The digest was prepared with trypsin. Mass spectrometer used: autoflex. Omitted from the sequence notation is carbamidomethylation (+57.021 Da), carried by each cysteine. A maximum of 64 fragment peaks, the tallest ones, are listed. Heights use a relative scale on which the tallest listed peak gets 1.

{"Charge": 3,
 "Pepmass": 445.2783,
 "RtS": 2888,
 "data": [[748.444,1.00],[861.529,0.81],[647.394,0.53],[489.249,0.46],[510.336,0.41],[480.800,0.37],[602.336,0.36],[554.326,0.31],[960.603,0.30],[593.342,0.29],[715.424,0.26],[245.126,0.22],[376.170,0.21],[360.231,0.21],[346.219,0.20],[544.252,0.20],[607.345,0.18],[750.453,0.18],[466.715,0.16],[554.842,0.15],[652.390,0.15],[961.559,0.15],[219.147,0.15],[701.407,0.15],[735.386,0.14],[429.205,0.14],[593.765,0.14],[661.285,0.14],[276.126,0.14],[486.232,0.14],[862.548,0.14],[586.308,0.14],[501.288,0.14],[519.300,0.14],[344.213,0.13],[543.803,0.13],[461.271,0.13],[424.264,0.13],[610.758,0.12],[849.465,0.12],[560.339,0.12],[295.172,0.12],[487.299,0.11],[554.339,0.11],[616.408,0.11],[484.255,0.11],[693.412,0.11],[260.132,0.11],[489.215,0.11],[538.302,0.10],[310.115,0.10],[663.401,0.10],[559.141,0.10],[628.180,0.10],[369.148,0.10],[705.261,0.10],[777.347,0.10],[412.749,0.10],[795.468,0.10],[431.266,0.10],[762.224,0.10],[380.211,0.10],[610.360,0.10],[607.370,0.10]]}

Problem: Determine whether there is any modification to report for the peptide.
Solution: No modification to report.

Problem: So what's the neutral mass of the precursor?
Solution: A neutral mass of 1332.813 Da follows from (m/z − 1.00728) × 3.

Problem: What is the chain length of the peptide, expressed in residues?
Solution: Length: 11 residues.

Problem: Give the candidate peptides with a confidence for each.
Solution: IIFVITHHLLK
Estimated probability: 0.99

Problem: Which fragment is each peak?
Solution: y6+ 748.444, y7+ 861.529, y5+ 647.394, y4+ 510.336, y8++ 480.800, y8+ 960.603, int(THH) 376.170, y9++ M+1 554.842, b8+ 961.559, int(HHLL) 501.288, int(FVIT) 461.271, y9++ 554.339, b7++ 412.749, y7++ 431.266